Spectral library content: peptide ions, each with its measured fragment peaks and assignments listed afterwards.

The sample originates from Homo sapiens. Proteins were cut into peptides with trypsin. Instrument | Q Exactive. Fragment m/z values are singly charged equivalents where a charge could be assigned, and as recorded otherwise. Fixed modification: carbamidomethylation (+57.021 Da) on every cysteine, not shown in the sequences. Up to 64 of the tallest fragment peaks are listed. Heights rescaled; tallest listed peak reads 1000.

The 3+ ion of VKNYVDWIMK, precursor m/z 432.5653
- 98.984,145
- 101.071,188
- 104.053,137 immonium M
- 110.071,147
- 120.081,893
- 126.055,53
- 127.050,56
- 129.102,1000 y1-H2O
- 130.065,183
- 130.086,332 y1-NH3
- 132.080,49
- 133.086,321
- 136.075,823 immonium Y
- 143.118,157
- 147.112,545 y1
- 159.091,452 immonium W
- 159.609,48
- 160.339,47
- 170.059,51
- 175.119,72
- 177.111,50
- 183.149,61
- 191.117,168
- 201.123,172
- 208.107,52
- 210.949,45
- 211.143,61 b2-NH3
- 217.136,49
- 219.113,136
- 228.172,48 b2
- 239.145,291
- 250.117,149
- 258.145,74
- 260.141,53 y2-H2O
- 272.175,75
- 274.118,202
- 278.114,54
- 278.153,554 y2
- 288.678,263
- 302.085,48
- 302.113,607
- 325.186,48 b3-NH3
- 344.162,52
- 357.250,145
- 360.033,55
- 361.026,72
- 362.025,178
- 368.191,48
- 373.209,49
- 391.236,257 y3
- 396.259,56
- 414.077,169
- 415.197,135 internal-DWI
- 415.253,46
- 434.203,342
- 477.280,224 a4
- 505.275,253 b4
- 531.329,456
- 577.314,135 y4
- 598.427,58
- 620.301,52
- 646.330,148
- 692.344,287 y5
- 745.497,54
Match confidence: 99%